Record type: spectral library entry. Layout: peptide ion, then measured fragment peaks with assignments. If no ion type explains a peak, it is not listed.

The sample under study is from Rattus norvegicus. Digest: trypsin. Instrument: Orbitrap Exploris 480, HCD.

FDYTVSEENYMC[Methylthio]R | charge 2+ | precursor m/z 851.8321
120.081 / 18% "immonium F"
136.076 / 37% "immonium Y"
173.128 / 6% "int TV-CO"
175.119 / 5% "y(1)"
183.113 / 3% "int TV-H2O"
201.123 / 5% "int TV"
235.107 / 7% "a(2)"
237.123 / 5% "int YT-CO"
247.108 / 7% "int YT-H2O"
263.103 / 20% "b(2)"
265.118 / 6% "int YT"
324.116 / 5% "y(2)"
380.147 / 4% "int DYT"
426.166 / 8% "b(3)"
455.156 / 5% "y(3)"
509.202 / 21% "b(4)-H2O"
527.214 / 10% "b(4)"
608.270 / 6% "b(5)-H2O"
618.217 / 4% "y(4)"
732.262 / 10% "y(5)"
861.301 / 16% "y(6)"
990.346 / 18% "y(7)"
1059.366 / 5% "y(8)-H2O"
1060.355 / 3% "y(8)-NH3"
1077.380 / 100% "y(8)"
1176.447 / 36% "y(9)"
1277.497 / 26% "y(10)"
1440.562 / 6% "y(11)"
1555.590 / 3% "y(12)"
Match probability: 0.99

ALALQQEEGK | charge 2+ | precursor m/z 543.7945
129.102 / 16% "y(1)-H2O"
147.113 / 14% "y(1)"
157.133 / 100% "a(2)"
185.128 / 74% "b(2)"
204.135 / 13% "y(2)"
242.150 / 6% "int LQ"
256.166 / 36% "b(3)"
315.164 / 5% "y(3)-H2O"
333.176 / 7% "y(3)"
350.664 / 5% "y(6)-H2O++"
359.668 / 5% "y(6)++"
416.212 / 9% "y(7)++"
451.734 / 5% "y(8)++"
462.220 / 10% "y(4)"
534.788 / 9% "p-H2O++"
573.250 / 7% "y(5)-NH3"
590.277 / 19% "y(5)"
700.321 / 10% "y(6)-H2O"
701.310 / 24% "y(6)-NH3"
718.338 / 36% "y(6)"
831.421 / 37% "y(7)"
885.429 / 5% "y(8)-NH3"
902.456 / 76% "y(8)"
Match probability: 0.99